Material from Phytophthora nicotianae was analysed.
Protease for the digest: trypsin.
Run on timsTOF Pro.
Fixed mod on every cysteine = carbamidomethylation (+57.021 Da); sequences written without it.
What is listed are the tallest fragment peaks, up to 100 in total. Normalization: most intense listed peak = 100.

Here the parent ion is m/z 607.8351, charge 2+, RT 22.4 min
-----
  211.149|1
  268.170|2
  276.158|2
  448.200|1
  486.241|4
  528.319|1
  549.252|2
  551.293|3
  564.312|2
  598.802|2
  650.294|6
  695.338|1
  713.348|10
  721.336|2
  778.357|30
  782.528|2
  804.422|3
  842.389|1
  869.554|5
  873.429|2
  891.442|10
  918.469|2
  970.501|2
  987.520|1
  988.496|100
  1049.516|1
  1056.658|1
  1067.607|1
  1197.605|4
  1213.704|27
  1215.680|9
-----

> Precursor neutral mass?
Result 1213.656 Da; calc: (m/z − 1.00728) × 2.

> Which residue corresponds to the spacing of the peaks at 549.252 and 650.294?
The gap amounts to 101.042; the matching residue is threonine (T) at residue mass 101.048.

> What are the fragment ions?
  276.158 y2 +EK
  448.200 y4 +GN[+0.9840]
  549.252 y5 +T
  650.294 y6 +T
  721.336 y7 +A
  778.357 y8 +G
  891.442 y9 +L
  988.496 y10 +P
  551.293 y11(2+) +I
  873.429 y9-H2O
  486.241 y10-NH3(2+)

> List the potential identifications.
LIPLGATTGN[+0.9840]EK
Confidence: 95%

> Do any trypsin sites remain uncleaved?
None present.